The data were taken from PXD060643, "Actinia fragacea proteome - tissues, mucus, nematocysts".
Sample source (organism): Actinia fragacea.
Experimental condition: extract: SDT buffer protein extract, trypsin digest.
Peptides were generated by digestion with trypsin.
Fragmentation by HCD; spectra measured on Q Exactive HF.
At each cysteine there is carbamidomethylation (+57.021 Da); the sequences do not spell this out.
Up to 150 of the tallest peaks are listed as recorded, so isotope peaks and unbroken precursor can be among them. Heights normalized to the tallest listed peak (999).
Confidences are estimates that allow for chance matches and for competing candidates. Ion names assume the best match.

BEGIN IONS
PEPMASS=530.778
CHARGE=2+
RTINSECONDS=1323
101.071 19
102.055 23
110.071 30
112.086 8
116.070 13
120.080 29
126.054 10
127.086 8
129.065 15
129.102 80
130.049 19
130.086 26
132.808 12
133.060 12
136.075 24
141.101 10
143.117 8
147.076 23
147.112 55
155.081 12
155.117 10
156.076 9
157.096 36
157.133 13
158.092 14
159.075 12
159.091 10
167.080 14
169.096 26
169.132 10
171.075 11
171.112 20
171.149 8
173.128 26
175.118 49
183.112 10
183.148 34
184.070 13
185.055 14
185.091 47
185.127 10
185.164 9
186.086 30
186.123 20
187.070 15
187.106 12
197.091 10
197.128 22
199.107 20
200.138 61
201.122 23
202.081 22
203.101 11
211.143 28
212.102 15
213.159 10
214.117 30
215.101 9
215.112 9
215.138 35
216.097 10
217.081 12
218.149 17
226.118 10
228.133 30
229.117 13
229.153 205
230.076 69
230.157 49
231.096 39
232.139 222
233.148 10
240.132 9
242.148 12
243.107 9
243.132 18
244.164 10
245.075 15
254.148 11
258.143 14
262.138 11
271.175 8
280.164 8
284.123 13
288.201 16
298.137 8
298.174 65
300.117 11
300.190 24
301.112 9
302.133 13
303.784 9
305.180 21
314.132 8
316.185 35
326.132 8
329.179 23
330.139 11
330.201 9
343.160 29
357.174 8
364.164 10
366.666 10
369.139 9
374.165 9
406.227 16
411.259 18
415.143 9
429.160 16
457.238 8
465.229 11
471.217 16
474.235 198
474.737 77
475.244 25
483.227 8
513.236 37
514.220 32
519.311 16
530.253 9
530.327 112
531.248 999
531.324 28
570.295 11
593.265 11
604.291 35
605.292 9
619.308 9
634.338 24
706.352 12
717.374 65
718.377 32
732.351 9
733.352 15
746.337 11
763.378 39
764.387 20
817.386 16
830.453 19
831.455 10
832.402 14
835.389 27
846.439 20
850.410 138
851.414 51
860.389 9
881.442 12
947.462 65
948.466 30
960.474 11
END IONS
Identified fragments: 147.112 is y1; 218.149 is y2; 305.180 is y3; 406.227 is y4; 519.311 is y5; 634.338 is y6; 763.378 is y7; 850.410 is y8; 947.462 is y9; 474.235 is y9 2+; 211.143 is b2; 298.174 is b3; 129.102 is y1-H2O; 130.086 is y1-NH3; 200.138 is y2-H2O; 201.122 is y2-NH3; 832.402 is y8-H2O; 465.229 is y9-H2O 2+; 280.164 is b3-H2O; 183.148 is a2; 314.132 is internal PSE; 429.160 is internal PSED; 102.055 is imm(E); 474.737 is y9 2+ isotope; 764.387 is y7 isotope; 851.414 is y8 isotope; 948.466 is y9 isotope
Likeliest peptide: IPSEDITSAK, 99%
Monoisotopic mass: 1059.5448 Da; Share of listed intensity explained: 25%; Bond coverage: 9 of 9; Protein match: NPC intracellular cholesterol transporter 2-like (LOC116305190, A0A6P8IYL3); Location: 66-75; Termini: one end was not made by the enzyme